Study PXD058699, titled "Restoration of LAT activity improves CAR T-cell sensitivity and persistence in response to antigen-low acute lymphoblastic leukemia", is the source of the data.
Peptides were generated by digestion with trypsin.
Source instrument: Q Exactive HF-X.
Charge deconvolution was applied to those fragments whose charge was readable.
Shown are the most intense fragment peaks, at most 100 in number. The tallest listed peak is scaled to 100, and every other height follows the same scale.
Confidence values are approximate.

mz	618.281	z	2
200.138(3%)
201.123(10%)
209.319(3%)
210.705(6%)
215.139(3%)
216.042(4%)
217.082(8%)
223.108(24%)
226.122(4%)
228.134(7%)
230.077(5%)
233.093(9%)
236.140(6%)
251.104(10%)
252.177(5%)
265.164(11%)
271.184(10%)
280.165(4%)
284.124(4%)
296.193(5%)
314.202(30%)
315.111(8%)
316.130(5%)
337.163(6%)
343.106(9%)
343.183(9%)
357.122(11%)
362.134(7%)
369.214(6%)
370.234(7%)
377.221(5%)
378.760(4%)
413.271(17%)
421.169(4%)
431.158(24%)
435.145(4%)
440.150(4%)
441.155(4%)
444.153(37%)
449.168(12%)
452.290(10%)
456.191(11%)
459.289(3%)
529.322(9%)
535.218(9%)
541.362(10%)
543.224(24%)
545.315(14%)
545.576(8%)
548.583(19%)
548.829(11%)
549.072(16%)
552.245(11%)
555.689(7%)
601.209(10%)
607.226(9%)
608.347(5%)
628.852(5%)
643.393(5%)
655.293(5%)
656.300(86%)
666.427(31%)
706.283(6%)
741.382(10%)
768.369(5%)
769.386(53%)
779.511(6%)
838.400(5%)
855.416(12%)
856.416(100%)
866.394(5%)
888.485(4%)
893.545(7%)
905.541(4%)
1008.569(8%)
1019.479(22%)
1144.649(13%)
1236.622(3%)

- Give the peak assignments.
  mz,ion
314.20,y2
413.27,y3
656.30,y4
769.39,y5
856.42,y6
1019.48,y7
217.08,b2
296.19,y2-H2O
838.40,y6-H2O
362.13,b3-H2O
449.17,b4-H2O
444.15,int SIY(ph)
456.19,int IY(ph)V
543.22,int SIY(ph)V
216.04,immonium Y(ph)

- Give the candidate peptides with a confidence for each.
  ESYSIY(ph)VYK(+4)
Confidence: secure

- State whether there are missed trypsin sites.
  None were missed.

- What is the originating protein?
  Histone H2B type 3-B (H2BC26, Q8N257), residues 36 to 44; it is shared, with other genes numbering 6.